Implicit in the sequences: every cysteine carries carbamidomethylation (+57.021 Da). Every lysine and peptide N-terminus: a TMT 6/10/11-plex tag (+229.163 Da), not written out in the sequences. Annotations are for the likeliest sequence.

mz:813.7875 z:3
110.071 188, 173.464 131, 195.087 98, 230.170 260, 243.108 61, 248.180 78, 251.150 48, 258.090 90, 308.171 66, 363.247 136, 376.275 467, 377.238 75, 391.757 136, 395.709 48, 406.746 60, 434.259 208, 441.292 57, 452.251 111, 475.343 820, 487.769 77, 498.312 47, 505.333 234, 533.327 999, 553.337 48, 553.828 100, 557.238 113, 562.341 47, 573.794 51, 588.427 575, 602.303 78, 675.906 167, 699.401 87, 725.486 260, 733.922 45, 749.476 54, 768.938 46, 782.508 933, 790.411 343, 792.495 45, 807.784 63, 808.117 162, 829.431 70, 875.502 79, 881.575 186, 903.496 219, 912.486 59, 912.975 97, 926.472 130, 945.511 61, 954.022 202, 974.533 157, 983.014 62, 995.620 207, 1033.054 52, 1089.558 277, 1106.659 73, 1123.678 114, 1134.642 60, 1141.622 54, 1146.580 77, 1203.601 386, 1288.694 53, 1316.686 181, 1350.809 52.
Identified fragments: 376.275 is y1 +K | 475.343 is y2 +V | 588.427 is y3 +I | 725.486 is y4 +H | 363.247 is y4++ | 782.508 is y5 +G | 391.757 is y5++ | 881.575 is y6 +V | 441.292 is y6++ | 995.620 is y7 +N | 498.312 is y7++ | 1123.678 is y8 +Q | 562.341 is y8++ | 1350.809 is y11 +GGI | 675.906 is y11++ | 768.938 is y13++ +AD | 954.022 is y16++ +PCI | 377.238 is b1 +F | 434.259 is b2 +G | 533.327 is b3 +V | 790.411 is b5 +PC | 903.496 is b6 +I | 974.533 is b7 +A | 1089.558 is b8 +D | 1146.580 is b9 +G | 1203.601 is b10 +G | 1316.686 is b11 +I | 926.472 is b16++ | 983.014 is b17++ +I | 1106.659 is y8-NH3 | 553.828 is y8-NH3++ | 945.511 is y16-NH3++ | 505.333 is a3 | 875.502 is a6 | 1288.694 is a11 | 807.784 is parent-H2O+++ | 808.117 is parent-NH3+++ | 195.087 is internal-GH | 243.108 is internal-QN | 251.150 is internal-HI | 258.090 is internal-PC | 308.171 is internal-GHI | 557.238 is internal-PCIAD | 110.071 is immonium H | 230.170 is cleaved tag
Matches: {"FGVPCIADGGIQNVGHIVK": 0.99}
PTMs: only the fixed ones | Molecular formula: C104[13C]8H181N27[15N]2O29S | Error: -4.2 ppm | Intensity explained: 88% | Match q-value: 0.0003 | Source protein: Inosine-5'-monophosphate dehydrogenase (CTHT_0060430, G0SF13) | Position in protein: 373-391 | Organism: Chaetomium thermophilum | Precursor neutral mass: 2438.341 Da | Residues whose order the peaks leave open: P4-C5

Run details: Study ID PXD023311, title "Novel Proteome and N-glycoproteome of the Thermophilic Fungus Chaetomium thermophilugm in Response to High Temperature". The origin of the sample is Thermochaetoides thermophila. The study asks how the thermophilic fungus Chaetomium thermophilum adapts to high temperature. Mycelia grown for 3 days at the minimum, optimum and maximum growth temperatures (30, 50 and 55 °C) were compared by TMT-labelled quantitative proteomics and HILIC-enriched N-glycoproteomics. Experimental condition: strain: CGMCC 3.17990; material: mycelium; medium: CCM medium; time: 3 days growth; temperature: 30, 50 and 55 °C mixed in one TMT set; fraction: 18. Protein cleavage by trypsin. How were the spectra acquired? On Q Exactive Plus, using HCD.